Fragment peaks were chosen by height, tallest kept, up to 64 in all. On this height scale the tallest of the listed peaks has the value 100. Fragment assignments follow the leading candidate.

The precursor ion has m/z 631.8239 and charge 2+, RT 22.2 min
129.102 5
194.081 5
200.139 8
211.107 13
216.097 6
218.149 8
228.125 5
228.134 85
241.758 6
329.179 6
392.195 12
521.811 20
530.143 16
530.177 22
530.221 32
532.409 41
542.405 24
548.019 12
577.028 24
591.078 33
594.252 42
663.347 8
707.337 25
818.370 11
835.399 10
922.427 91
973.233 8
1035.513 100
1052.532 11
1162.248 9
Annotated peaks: 129.10 is y1-H2O; 200.14 is a2; 211.11 is b2-NH3; 216.10 is internal SQ; 228.13 is b2; 329.18 is internal QIS; 392.20 is y3; 594.25 is y5; 707.34 is y6; 818.37 is y7-NH3; 835.40 is y7; 922.43 is y8; 1035.51 is y9
Call: VQISQISDNMK
Assignment confidence: very strong, 99%
Elemental formula: C52H91N15O19S | Mass error: -0.3 ppm | Protein: Dynein heavy chain (SS50377_18281, V6LE55) | Residues: 3434-3444 | Protein's organism: Spironucleus salmonicida | Stretches of unproven order: V1-Q2, S7-D8, N9-K11

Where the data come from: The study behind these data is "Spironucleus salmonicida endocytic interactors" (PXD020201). This sample is of Spironucleus salmonicida origin. Recorded for this sample: extract: native anti-HA co-immunoprecipitation eluate. Protease: trypsin. The mass spectrometer used for acquisition was Orbitrap Fusion Lumos.